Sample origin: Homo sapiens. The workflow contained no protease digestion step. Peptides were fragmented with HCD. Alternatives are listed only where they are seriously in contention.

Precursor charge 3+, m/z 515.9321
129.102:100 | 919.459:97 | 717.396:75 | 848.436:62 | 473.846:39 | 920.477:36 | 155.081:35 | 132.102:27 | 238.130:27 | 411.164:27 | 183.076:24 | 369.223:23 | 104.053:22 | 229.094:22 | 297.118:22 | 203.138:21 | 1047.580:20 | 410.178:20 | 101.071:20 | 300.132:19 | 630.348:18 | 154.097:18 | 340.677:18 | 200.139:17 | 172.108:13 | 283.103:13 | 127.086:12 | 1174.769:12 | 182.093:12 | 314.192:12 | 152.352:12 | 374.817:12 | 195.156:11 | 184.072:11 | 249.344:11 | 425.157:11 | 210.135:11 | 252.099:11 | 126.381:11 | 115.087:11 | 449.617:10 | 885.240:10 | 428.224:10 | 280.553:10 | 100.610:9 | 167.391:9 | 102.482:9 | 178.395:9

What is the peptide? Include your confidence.
QANNAKAMSARAEAI, 99%

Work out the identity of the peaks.
y9 919.459
y7 717.396
y8 848.436
y1 132.102
b4-NH3 411.164
b2-NH3 183.076
Imm-M 104.053
int. NN 229.094
b3-NH3 297.118
y2 203.138
y10 1047.580
b4-H2O 410.178
a1 101.071
int. ANN 300.132
y6 630.348
b7-H2O++ 340.677
int. AK 200.139
a2 172.108
b2-H2O 182.093
int. NNAK 428.224

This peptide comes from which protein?
Large ribosomal subunit protein eL29 (RPL29, P47914), residues 58 to 72.

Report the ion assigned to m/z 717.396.
Identity of m/z 717.396: y7 - the last 7 residues (SARAEAI), charge 1+.